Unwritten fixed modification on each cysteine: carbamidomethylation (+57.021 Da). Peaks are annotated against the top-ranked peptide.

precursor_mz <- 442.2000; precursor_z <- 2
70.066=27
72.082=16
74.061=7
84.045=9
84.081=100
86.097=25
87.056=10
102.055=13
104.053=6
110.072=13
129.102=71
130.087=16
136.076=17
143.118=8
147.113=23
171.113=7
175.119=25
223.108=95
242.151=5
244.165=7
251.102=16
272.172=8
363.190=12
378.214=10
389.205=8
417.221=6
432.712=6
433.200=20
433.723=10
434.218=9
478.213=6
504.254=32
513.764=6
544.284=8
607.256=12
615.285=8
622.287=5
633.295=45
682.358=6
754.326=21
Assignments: 175.12 is y1 | 417.22 is y4 | 504.25 is y5 | 633.30 is y6 | 251.10 is b2 | 615.29 is y6-H2O | 223.11 is a2 | 84.05 is imm(E-H2O) | 87.06 is imm(N) | 102.06 is imm(E) | 136.08 is imm(Y)
Shortlist:
1. SYESANGR [99%]
Modifications: none
Molecular formula: C35H54N12O15
Error: +2.6 ppm
Explained intensity: 37%
Backbone bonds with an ion: 4 of 7
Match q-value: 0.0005
Protein: Putative RNA-binding protein Luc7-like 2 (LUC7L2, Q9Y383)
Location: 370-377
Measured neutral mass: 882.385 Da
Residues whose order the peaks leave open: S1-Y2, A5-G7

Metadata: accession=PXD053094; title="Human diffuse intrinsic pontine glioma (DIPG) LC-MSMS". The sample is from Homo sapiens. Sample details: material: anti-Flag immunoprecipitate from whole-cell lysate; extract: Flag affinity pull-down, SDS-PAGE gel bands. The sample was digested using trypsin. The measurements used Q Exactive HF as the mass spectrometer and HCD for fragmentation.